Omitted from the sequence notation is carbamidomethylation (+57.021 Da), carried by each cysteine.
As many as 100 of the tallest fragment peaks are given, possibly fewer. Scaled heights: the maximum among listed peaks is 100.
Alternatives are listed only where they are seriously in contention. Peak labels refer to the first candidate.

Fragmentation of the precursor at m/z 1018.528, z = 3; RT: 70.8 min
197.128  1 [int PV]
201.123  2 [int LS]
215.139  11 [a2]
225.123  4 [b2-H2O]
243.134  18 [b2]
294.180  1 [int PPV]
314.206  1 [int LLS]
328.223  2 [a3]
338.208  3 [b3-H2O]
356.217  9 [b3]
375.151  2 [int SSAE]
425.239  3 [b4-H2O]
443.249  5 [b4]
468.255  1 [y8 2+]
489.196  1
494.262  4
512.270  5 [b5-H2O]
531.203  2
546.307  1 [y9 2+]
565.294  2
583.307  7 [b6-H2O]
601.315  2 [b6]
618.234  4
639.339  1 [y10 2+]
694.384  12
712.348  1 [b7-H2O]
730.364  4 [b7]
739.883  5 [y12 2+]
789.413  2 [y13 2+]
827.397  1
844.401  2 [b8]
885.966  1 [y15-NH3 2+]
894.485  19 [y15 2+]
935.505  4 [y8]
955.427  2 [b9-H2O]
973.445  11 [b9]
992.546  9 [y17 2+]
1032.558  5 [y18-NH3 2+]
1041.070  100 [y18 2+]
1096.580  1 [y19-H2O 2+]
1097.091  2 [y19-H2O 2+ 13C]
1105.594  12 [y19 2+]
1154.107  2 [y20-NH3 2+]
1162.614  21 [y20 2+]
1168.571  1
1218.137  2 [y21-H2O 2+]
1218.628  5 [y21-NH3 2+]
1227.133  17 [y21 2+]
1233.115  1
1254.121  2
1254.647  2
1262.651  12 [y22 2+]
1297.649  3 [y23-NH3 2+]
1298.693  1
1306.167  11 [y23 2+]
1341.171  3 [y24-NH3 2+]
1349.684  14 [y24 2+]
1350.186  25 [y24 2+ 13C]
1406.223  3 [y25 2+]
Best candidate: [Acetyl]-SLLSSAENEPPVPLVSNWRPPQPINNR
Probability: 99%
Other candidates: nothing close
Source protein: Carbonic anhydrase 3 (CA3, P07451) | Taxon: Homo sapiens | Residues the ladder does not order: S1-L2, P11-V12, P13-L14, S16-N17, P20-R27

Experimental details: The biological material was derived from Homo sapiens. Protease used: trypsin. The fragmentation method was HCD.